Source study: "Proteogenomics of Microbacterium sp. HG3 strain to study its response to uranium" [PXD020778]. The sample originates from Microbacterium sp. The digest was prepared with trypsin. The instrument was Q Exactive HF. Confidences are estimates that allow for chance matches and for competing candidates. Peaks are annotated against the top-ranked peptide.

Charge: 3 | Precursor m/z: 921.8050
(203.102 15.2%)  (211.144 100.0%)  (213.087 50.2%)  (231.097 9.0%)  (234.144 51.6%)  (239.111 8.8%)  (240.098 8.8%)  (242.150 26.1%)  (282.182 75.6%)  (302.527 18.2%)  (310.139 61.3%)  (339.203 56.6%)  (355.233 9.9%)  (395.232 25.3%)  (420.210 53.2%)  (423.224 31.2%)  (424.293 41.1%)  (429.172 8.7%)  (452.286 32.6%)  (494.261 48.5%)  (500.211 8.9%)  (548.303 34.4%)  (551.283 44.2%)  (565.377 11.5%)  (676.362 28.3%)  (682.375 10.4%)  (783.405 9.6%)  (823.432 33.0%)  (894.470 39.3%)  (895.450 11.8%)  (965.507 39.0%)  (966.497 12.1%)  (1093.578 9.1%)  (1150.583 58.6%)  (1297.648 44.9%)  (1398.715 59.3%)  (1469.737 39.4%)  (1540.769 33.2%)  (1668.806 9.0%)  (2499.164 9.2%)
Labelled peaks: y2 +SK = 234.14 | y4 +GE = 420.21 | y5 +K = 548.30 | y6 +Q = 676.36 | y7 +F = 823.43 | y8 +A = 894.47 | y9 +A = 965.51 | y10 +Q = 1093.58 | y11 +G = 1150.58 | y12 +F = 1297.65 | y13 +T = 1398.72 | y14 +A = 1469.74 | y15 +A = 1540.77 | y16 +Q = 1668.81 | b2 +ET = 231.10 | b7 = 682.38 | b2-H2O = 213.09 | b3-H2O = 310.14 | b4-H2O = 423.22 | b5-H2O = 494.26 | b6-H2O = 551.28 | a2 = 203.10 | int(PI) = 211.14 | int(IAG) = 242.15 | int(PIA) = 282.18 | int(PIAG) = 339.20 | int(IAGI) = 355.23 | int(GDQQ) = 429.17 | int(PIAGI) = 452.29
Hits: {"ETPIAGILGDQQAATFGQAAFQKGESK": 0.99}
PTMs: none | Theoretical neutral mass: 2762.3875 Da | Matched intensity: 87% | Observed mass: 2762.393 Da | Stretches of unproven order: E1-T2, P3-I7, L8-Q11, G24-E25, S26-K27